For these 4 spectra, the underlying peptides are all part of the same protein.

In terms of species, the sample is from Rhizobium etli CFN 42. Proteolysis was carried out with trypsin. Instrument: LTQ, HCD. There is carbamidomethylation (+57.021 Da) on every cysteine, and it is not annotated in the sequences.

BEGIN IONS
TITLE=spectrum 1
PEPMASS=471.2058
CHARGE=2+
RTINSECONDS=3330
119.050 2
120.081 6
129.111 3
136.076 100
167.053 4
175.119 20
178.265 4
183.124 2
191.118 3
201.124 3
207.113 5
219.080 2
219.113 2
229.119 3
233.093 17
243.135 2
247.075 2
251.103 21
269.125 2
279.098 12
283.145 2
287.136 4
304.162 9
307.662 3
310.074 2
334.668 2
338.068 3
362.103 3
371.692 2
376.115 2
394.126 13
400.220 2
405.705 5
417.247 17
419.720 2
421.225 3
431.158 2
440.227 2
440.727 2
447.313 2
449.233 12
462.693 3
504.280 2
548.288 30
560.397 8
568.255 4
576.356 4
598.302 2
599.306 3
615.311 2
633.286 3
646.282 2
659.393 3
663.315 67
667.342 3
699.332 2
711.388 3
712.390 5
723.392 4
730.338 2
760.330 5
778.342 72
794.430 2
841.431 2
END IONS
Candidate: YDDMIER (high, 99%)
Fragment ions:
- y1, 175.119
- y2, 304.162
- y3, 417.247
- y4, 548.288
- y5, 663.315
- y6, 778.342
- b2, 279.098
- b3, 394.126
- y2-NH3, 287.136
- y3-NH3, 400.220
- y5-NH3, 646.282
- y6-H2O, 760.330
- b3-H2O, 376.115
- a2, 251.103
- parent-NH3++, 462.693
- int DM-CO, 219.080
- int IE, 243.135
- int DM, 247.075
- int DDM, 362.103
- immonium Y, 136.076

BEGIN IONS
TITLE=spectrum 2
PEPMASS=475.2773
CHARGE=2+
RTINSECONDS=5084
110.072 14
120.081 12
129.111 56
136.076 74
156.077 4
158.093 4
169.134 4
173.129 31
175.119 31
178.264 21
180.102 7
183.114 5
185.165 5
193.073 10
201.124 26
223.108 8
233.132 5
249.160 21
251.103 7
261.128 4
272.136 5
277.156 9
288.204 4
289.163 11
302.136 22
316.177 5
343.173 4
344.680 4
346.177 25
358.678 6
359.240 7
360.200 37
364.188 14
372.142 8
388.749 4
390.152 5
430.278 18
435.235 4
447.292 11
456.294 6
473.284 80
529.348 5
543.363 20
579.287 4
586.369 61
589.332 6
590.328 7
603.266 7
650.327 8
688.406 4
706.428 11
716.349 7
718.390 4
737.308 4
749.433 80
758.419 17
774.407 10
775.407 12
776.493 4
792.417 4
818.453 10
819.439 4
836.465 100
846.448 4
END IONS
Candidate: ISYLLANR (high, 99%)
Fragment ions:
- y1, 175.119
- y2, 289.163
- y3, 360.200
- y4, 473.284
- y5, 586.369
- y6, 749.433
- y7, 836.465
- b2, 201.124
- b3, 364.188
- y1-NH3, 158.093
- y2-NH3, 272.136
- y3-NH3, 343.173
- y7-H2O, 818.453
- y7-NH3, 819.439
- b2-H2O, 183.114
- b3-H2O, 346.177
- a2, 173.129
- int SY-CO, 223.108
- int YL-CO, 249.160
- int SY, 251.103
- int YL, 277.156
- immonium Y, 136.076

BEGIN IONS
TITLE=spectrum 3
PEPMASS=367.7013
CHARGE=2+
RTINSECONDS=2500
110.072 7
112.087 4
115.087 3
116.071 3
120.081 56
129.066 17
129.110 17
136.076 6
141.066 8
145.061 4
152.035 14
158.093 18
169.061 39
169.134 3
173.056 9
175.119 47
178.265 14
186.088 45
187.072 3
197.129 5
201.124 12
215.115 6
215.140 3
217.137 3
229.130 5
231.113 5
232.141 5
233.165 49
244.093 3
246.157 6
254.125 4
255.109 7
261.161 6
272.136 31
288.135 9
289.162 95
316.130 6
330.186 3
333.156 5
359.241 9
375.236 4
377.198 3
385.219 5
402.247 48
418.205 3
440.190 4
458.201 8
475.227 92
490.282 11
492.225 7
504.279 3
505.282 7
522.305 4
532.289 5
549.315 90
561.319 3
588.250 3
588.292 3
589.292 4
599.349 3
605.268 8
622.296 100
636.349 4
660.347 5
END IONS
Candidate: GQFIGGR (high, 99%)
Fragment ions:
- y1, 175.119
- y2, 232.141
- y3, 289.162
- y4, 402.247
- y5, 549.315
- b2, 186.088
- b3, 333.156
- y2-NH3, 215.115
- y3-NH3, 272.136
- y4-NH3, 385.219
- y5-NH3, 532.289
- y6-NH3, 660.347
- b2-NH3, 169.061
- b3-NH3, 316.130
- a2, 158.093
- int FI-CO, 233.165
- int FI, 261.161
- immonium R-NH3, 112.087
- immonium F, 120.081

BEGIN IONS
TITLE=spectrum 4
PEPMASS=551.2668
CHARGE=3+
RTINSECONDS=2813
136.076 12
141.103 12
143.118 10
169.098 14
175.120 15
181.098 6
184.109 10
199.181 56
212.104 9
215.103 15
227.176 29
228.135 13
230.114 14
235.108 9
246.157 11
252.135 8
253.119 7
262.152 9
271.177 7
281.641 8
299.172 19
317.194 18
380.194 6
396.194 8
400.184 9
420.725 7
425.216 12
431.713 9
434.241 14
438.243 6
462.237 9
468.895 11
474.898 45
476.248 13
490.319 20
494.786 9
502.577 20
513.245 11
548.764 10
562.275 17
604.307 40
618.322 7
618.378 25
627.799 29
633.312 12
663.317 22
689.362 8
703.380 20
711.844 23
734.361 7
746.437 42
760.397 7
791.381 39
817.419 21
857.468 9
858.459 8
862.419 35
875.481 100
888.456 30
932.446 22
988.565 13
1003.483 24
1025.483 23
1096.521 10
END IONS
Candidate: AGTPAGTAYAGTAHYSR (high, 99%)
Fragment ions:
- y1, 175.120
- y2, 262.152
- y3, 425.216
- y4, 562.275
- y4++, 281.641
- y5, 633.312
- y6, 734.361
- y7, 791.381
- y7++, 396.194
- y8, 862.419
- y8++, 431.713
- y9, 1025.483
- y9++, 513.245
- y10, 1096.521
- y10++, 548.764
- y12++, 627.799
- y13++, 663.317
- y14++, 711.844
- y14+++, 474.898
- b3, 230.114
- b3-H2O, 212.104
- b5-H2O, 380.194
- immonium Y, 136.076
Apparently also in the isolation window: VDANVQDVSR/2 at m/z 551.78, with b2 215.103, b4 400.184, y4 476.248, y5 604.307, y6 703.380, y7 817.419, y8 888.456, y9 1003.483

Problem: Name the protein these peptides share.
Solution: Hypothetical conserved protein (RHE_CH01516, Q2KA17).

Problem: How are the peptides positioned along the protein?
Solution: AGTPAGTAYAGTAHYSR (153-169), GQFIGGR (269-275), ISYLLANR (531-538), YDDMIER (564-570).

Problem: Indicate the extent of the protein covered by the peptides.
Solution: 6% (39 of 615 residues).